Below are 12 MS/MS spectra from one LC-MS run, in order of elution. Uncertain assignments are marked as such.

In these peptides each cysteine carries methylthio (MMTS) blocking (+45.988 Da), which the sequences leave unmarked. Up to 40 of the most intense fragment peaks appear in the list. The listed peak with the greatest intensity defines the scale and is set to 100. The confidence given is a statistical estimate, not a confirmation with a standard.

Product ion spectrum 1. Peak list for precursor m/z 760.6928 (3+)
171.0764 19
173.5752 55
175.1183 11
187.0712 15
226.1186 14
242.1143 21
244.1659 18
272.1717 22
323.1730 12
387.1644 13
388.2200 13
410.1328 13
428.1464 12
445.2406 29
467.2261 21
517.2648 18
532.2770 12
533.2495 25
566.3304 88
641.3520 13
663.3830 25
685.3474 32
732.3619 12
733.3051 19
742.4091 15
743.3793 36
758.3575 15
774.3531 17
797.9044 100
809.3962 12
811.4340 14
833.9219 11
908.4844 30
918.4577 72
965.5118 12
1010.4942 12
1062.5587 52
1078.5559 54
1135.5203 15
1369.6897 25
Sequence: GENGSP(ox)GAPGAPGHP(ox)GPP(ox)GPVGPSGK
How sure: doubtful
Other contenders: GENGSP(ox)GAPGAP(ox)GHPGPP(ox)GPVGPSGK (doubtful)
These differ only in where the modification sits.
Peak identities, assuming the first: 171.0764 = P(ox)G internal, 187.0712 = b2, 226.1186 = GAP internal, 242.1143 = P(ox)GA internal, 323.1730 = PGAP internal, 388.2200 = y4, 428.1464 = b5-NH3, 445.2406 = y5, 467.2261 = P(ox)GAPGA internal, 685.3474 = y15^2, 797.9044 = y18^2, 811.4340 = y9, 908.4844 = y10, 918.4577 = y21^2, 965.5118 = y11, 1078.5559 = y12, 1369.6897 = y15

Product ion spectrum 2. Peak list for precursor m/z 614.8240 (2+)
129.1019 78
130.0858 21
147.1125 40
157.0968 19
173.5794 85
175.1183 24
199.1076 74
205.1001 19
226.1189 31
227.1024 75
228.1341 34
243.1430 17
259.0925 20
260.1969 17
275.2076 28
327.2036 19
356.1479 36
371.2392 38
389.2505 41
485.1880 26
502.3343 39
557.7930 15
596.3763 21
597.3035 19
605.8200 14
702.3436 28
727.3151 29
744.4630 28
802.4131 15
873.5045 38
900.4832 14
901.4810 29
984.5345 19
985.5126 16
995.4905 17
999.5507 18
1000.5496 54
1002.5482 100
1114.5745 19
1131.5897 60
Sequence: PEEEEILNKK
How sure: confident
Peak identities: 129.1019 = y1-H2O, 130.0858 = y1-NH3, 147.1125 = y1, 199.1076 = a2, 227.1024 = b2, 228.1341 = LN internal, 243.1430 = NK internal, 259.0925 = EE internal, 275.2076 = y2, 356.1479 = b3, 371.2392 = y3-H2O, 389.2505 = y3, 485.1880 = b4, 502.3343 = y4, 605.8200 = p-H2O^2, 727.3151 = b6, 744.4630 = y6, 873.5045 = y7, 984.5345 = y8-H2O, 985.5126 = y8-NH3, 1002.5482 = y8, 1131.5897 = y9

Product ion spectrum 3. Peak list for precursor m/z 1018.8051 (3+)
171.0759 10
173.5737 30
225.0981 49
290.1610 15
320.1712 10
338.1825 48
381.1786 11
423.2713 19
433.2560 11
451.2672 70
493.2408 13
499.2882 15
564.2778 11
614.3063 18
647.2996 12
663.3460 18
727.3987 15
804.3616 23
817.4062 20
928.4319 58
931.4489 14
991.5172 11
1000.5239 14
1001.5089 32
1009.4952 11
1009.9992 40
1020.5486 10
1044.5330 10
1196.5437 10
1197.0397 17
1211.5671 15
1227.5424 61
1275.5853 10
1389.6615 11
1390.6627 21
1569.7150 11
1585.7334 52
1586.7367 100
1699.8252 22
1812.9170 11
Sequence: GLP(ox)GPPGAP(ox)GPQGFQGPPGEP(ox)GEP(ox)GGSGPMGPR
How sure: doubtful
Peak identities: 381.1786 = PPGE internal, 493.2408 = P(ox)GPPGA internal, 614.3063 = y6, 663.3460 = b8, 804.3616 = y17^2, 928.4319 = y10, 1196.5437 = y25^2, 1197.0397 = y25^2 iso1, 1227.5424 = y13, 1390.6627 = b15

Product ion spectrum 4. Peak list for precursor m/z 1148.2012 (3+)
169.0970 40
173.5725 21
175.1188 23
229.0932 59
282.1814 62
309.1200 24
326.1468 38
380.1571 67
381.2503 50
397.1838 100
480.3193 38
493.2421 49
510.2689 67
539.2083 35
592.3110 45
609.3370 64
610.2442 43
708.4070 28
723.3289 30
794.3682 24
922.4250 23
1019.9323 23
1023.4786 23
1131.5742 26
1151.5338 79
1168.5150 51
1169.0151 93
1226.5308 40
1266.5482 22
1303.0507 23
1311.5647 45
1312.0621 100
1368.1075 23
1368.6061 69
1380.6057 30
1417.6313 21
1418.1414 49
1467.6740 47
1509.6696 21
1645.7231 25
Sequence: NNPAIVVIGNN(deam)GQINYDHQNDGATQALASCQR
How sure: leaning
Other contenders: NNPAIVVIGNNGQIN(deam)YDHQNDGATQALASCQR (doubtful); NNPAIVVIGN(deam)NGQINYDHQNDGATQALASCQR (doubtful)
These differ only in where the modification sits.
Peak identities, assuming the first: 169.0970 = PA internal, 175.1188 = y1, 229.0932 = b2, 282.1814 = PAI internal, 309.1200 = b3-NH3, 326.1468 = b3, 380.1571 = b4-NH3, 381.2503 = PAIV internal, 397.1838 = b4, 480.3193 = PAIVV internal, 493.2421 = b5-NH3, 510.2689 = b5, 539.2083 = y4, 592.3110 = b6-NH3, 609.3370 = b6, 610.2442 = y5, 708.4070 = b7, 723.3289 = y6, 794.3682 = y7, 922.4250 = y8, 1023.4786 = y9, 1151.5338 = y11, 1168.5150 = y21^2, 1169.0151 = y21^2 iso1, 1303.0507 = y24-NH3^2, 1311.5647 = y24^2, 1312.0621 = y24^2 iso1, 1368.1075 = y25^2, 1368.6061 = y25^2 iso1, 1380.6057 = y13, 1417.6313 = y26^2, 1418.1414 = y26^2 iso1, 1645.7231 = y15

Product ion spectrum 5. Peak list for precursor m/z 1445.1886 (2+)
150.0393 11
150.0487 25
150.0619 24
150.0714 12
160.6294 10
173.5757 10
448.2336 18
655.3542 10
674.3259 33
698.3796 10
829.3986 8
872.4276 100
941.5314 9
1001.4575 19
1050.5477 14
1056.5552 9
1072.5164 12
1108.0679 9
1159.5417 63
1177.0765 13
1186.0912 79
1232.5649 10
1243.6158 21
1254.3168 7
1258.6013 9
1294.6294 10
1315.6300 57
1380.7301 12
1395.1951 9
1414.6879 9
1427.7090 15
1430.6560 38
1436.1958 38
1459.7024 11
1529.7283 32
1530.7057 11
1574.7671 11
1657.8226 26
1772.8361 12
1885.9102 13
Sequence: TSNTN(deam)GVDTILDKVDGVSAEPTPESWR
How sure: fairly confident
Peak identities: 448.2336 = y3, 674.3259 = y5, 829.3986 = y15^2, 872.4276 = y7, 1001.4575 = y8, 1050.5477 = y19^2, 1072.5164 = y9, 1108.0679 = y20^2, 1159.5417 = y10, 1177.0765 = y22-H2O^2, 1186.0912 = y22^2, 1232.5649 = b12, 1243.6158 = y23^2, 1258.6013 = y11, 1315.6300 = y12, 1430.6560 = y13, 1436.1958 = p-H2O^2, 1459.7024 = b14, 1529.7283 = y14, 1574.7671 = b15, 1657.8226 = y15, 1772.8361 = y16, 1885.9102 = y17

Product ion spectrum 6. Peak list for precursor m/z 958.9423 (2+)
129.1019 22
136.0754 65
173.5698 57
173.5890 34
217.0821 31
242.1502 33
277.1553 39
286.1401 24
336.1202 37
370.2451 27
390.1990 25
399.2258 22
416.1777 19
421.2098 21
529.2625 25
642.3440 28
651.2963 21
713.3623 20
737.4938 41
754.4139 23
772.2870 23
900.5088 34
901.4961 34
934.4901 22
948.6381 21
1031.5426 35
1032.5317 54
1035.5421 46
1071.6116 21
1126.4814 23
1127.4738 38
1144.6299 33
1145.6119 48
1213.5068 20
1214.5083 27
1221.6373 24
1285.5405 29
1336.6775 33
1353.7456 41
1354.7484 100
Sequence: no confident match

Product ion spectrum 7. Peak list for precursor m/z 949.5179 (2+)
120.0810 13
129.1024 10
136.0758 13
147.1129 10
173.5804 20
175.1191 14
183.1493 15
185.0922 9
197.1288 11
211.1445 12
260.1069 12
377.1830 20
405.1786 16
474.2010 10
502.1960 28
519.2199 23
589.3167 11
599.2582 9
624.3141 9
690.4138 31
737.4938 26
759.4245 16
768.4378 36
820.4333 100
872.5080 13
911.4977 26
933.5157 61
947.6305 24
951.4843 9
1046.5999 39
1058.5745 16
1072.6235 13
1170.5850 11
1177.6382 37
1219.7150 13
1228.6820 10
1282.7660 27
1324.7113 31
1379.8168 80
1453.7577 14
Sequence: PSGYNPPISILGILEAEK
How sure: confident
Peak identities: 129.1024 = y1-H2O, 136.0758 = Y immonium, 147.1129 = y1, 185.0922 = b2, 377.1830 = a4, 405.1786 = b4, 502.1960 = b5-NH3, 519.2199 = b5, 589.3167 = y5, 690.4138 = y13^2, 759.4245 = y7, 872.5080 = y8, 1072.6235 = y10, 1282.7660 = y12, 1379.8168 = y13

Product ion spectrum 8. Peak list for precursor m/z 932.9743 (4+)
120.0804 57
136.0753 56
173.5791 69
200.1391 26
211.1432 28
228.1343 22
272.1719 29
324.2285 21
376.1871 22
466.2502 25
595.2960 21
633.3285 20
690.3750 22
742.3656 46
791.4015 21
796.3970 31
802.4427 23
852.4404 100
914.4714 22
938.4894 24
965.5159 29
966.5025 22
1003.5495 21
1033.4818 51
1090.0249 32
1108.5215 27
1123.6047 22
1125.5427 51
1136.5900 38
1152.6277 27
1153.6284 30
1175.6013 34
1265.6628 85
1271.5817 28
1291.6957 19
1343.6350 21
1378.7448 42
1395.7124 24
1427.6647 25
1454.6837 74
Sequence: DFLVGPHISLADLVAITELMHPVGGGCPVFEGHPR with an M+2 precursor
How sure: fairly confident
Peak identities: 120.0804 = F immonium, 272.1719 = y2, 376.1871 = b3, 466.2502 = y4, 595.2960 = y5, 633.3285 = b12^2, 742.3656 = y6, 938.4894 = y8, 966.5025 = b9, 1033.4818 = y19^2, 1090.0249 = y20^2, 1125.5427 = y21^2, 1265.6628 = b12, 1378.7448 = b13, 1454.6837 = y14

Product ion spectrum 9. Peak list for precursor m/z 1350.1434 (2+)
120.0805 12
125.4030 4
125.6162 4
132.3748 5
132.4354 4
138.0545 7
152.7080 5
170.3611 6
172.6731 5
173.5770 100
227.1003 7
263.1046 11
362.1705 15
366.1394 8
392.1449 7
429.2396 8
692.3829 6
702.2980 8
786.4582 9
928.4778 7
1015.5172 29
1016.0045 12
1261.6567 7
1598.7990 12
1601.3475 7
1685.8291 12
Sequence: FDVFEDFISPTTAAQTLLFTACSK with an M+1 precursor
How sure: fairly confident
Peak identities: 120.0805 = F immonium, 263.1046 = b2, 362.1705 = b3, 392.1449 = FED internal, 702.2980 = y6, 928.4778 = y8, 1598.7990 = y15, 1685.8291 = y16

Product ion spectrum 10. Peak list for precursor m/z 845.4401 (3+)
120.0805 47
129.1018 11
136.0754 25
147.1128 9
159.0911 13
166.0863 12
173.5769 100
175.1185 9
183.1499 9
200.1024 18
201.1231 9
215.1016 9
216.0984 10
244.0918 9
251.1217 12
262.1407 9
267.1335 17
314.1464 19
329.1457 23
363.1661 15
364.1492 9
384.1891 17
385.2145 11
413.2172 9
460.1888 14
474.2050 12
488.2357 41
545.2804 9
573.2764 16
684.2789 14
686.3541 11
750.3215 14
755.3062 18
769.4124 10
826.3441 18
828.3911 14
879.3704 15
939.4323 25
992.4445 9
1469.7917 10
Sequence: AQNVPLPVSTLVEFVIAATDCTAK with an M+1 precursor
How sure: fairly confident
Peak identities: 120.0805 = F immonium, 129.1018 = y1-H2O, 147.1128 = y1, 200.1024 = b2, 201.1231 = y2-NH3, 314.1464 = b3, 413.2172 = b4, 684.2789 = y6, 755.3062 = y7, 826.3441 = y8, 939.4323 = y9

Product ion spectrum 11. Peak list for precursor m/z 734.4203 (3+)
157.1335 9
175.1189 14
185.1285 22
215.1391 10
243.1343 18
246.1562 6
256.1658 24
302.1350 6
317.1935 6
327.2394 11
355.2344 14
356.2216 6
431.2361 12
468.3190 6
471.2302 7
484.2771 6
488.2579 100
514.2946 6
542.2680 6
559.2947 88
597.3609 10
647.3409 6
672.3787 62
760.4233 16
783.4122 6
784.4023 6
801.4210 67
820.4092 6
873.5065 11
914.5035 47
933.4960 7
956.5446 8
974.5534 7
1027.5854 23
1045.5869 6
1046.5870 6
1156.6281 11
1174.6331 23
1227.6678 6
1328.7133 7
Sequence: LERKYSSIPVIQGIVNEVR with an M+1 precursor
How sure: tentative
Peak identities: 175.1189 = y1, 215.1391 = a2, 243.1343 = b2, 514.2946 = y9^2, 672.3787 = b5-H2O, 914.5035 = y8, 1027.5854 = y9, 1156.6281 = b10-NH3

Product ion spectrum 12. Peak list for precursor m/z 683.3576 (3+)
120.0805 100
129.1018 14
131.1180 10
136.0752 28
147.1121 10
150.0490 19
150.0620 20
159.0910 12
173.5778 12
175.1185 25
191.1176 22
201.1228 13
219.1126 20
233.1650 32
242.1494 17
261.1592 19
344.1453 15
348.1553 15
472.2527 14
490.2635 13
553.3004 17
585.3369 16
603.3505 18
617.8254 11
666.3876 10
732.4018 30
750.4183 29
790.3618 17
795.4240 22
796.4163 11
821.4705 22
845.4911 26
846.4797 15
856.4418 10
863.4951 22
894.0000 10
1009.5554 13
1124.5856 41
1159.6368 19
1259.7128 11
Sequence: no confident match

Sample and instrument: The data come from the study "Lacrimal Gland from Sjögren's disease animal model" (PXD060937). organism=Mus musculus. The study compares the lacrimal gland proteome of a mouse model of Sjögren's disease and aqueous-deficient dry eye with wild-type control mice. Lacrimal glands from 38-week-old male NOD-derived NOR/LtJ mice and age- and sex-matched BALB/c controls were analysed by label-free quantitative proteomics. Sample conditions: material: lacrimal gland; strain: NOR/LtJ (NOD-derived); health: Sjögren's disease model (dry eye); time: 38 weeks of age; extract: urea lysate, S-Trap tryptic digest. Proteins were subjected to digestion with trypsin. MS/MS on Orbitrap Fusion ETD, fragmentation by HCD.